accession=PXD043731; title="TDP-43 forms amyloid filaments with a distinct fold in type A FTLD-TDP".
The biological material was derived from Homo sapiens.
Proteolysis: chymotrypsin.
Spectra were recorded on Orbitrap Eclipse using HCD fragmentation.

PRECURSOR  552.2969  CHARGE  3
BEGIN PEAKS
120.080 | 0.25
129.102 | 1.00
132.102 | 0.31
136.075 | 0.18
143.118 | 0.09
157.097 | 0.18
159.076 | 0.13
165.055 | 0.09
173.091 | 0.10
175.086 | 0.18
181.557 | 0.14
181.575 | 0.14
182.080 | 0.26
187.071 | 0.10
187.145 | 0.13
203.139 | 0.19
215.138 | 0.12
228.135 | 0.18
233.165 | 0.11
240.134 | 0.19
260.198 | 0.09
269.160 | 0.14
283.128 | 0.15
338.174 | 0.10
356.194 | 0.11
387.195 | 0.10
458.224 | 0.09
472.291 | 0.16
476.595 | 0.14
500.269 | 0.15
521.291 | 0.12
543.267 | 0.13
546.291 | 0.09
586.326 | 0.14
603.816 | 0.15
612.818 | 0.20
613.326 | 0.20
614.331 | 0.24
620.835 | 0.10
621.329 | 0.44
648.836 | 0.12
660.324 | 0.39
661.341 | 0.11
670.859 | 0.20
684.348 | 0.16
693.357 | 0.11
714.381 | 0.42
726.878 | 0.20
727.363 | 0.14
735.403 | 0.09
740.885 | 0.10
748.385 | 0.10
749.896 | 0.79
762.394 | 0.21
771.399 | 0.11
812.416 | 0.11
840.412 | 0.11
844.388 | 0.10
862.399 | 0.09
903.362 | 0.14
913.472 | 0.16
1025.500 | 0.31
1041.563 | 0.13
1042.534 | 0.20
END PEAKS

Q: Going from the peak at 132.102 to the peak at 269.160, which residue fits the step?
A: The gap amounts to 137.058; the matching residue is histidine (H) at residue mass 137.059.

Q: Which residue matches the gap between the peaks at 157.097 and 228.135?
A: A gap of 71.038 fits alanine (A), residue mass 71.037.

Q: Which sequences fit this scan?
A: GVASVAEKTKEQASHL
Confidence: 99%

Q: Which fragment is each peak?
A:
* 129.102 = a2+
* 749.896 = y14++
* 621.329 = y11++
* 714.381 = y13++
* 132.102 = y1+
* 762.394 = b15++
* 670.859 = y12++
* 613.326 = y11-NH3++ M+1
* 612.818 = y11-NH3++
* 157.097 = b2+
* 228.135 = b3+
* 913.472 = y8+
* 500.269 = y14+++
* 269.160 = y2+
* 159.076 = internal-AS
* 1041.563 = y9+
* 521.291 = y9++
* 812.416 = y7+
* 356.194 = y3+
* 740.885 = y14-H2O++
* 546.291 = precursor-H2O+++